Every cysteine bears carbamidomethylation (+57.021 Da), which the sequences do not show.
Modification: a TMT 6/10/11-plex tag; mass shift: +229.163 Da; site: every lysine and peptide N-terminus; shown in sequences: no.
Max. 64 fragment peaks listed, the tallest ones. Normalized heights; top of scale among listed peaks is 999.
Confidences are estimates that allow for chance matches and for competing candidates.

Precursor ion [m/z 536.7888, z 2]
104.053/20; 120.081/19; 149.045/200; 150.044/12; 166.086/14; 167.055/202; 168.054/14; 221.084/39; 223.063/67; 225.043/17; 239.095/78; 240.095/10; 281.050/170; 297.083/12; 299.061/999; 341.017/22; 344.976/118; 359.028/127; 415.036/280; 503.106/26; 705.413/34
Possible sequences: {"FITNMAF": "60%"}
Peak annotations:
- 166.086: y1 +F
- 705.413: b4
- 104.053: immonium M
- 120.081: immonium F

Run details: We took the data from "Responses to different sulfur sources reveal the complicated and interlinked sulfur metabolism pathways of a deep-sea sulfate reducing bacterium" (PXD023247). Source organism: Oceanidesulfovibrio marinus. Experimental condition: run type: fraction series; strain: CS1; material: cells. The digesting enzyme was trypsin. Setup: Q Exactive Plus, HCD.